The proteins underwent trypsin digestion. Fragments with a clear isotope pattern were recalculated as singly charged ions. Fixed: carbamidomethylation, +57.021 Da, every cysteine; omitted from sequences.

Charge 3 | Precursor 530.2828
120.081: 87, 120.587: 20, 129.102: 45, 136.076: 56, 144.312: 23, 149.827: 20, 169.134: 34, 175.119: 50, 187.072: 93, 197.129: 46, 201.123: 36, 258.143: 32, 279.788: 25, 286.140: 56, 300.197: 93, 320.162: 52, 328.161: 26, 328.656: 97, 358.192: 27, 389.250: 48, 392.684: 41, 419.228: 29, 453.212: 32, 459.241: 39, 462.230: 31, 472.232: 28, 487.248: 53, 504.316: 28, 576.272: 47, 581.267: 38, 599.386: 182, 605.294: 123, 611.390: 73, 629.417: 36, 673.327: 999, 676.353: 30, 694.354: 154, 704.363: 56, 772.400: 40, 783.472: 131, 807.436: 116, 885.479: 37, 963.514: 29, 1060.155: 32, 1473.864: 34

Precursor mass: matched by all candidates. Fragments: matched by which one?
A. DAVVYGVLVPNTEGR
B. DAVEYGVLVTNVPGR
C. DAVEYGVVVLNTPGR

A
b and y ion matches: 10 for A, 3 for B and 3 for C.

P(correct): 99%
Interpreted peaks:
- y1, 175.119
- y4, 462.230
- y5, 576.272
- y6, 673.327
- y7, 772.400
- y8, 885.479
- b2, 187.072
- b3, 286.140
- b6, 605.294
- b7, 704.363
- y6-H2O++, 328.161
- y6-NH3++, 328.656
- a3, 258.143
- int. VP-CO, 169.134
- int. VP, 197.129
- int. VYG, 320.162
- int. VVYG, 419.228
- imm Y, 136.076